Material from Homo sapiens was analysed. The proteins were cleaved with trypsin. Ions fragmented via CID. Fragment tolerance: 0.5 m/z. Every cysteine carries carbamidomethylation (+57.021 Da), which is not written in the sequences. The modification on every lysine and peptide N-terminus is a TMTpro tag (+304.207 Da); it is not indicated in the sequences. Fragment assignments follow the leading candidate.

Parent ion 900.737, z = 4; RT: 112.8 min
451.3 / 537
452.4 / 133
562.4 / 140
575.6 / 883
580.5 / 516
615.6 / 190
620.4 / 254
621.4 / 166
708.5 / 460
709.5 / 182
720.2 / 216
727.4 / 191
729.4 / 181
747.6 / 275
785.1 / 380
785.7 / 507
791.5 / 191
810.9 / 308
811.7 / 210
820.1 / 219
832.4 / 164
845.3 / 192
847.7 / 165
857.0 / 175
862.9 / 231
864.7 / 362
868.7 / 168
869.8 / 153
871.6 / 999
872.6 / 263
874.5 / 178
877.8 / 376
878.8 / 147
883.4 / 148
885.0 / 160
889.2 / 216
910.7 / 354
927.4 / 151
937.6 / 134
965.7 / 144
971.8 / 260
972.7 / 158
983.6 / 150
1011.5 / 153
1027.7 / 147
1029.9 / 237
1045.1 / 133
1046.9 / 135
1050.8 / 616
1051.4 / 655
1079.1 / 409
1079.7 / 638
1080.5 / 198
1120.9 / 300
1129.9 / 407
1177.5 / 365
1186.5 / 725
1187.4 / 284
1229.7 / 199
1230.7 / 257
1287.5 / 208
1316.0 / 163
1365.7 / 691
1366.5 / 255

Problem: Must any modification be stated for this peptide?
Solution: Nope.

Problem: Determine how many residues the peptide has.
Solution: 23 residues long.

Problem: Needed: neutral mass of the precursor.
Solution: Using (m/z − 1.00728) × 4, the mass is 3598.919 Da.

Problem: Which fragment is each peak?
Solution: 451.3 [y1]; 452.4 [y1 M+1]; 562.4 [y2-H2O]; 575.6 [b5 2+]; 580.5 [y2]; 620.4 [b3]; 708.5 [y3]; 709.5 [y3 M+1]; 810.9 [b9 2+]; 871.6 [y4]; 872.6 [y4 M+1]; 1027.7 [y6]; 1029.9 [b12 2+]; 1079.1 [b13 2+]; 1129.9 [b14 2+]; 1186.5 [b15 2+]; 1229.7 [y8 or b16 2+]; 1287.5 [b17 2+]; 1316.0 [b18 2+]; 1365.7 [b19 2+]

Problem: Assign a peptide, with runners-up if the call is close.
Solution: DTVPKPPLYCYDVTISDGVYQEK
Match confidence: 99%
Runners-up: none in contention

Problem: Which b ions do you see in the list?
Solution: b3, b5, b9, b12, b13, b14, b15, b17, b18 and b19.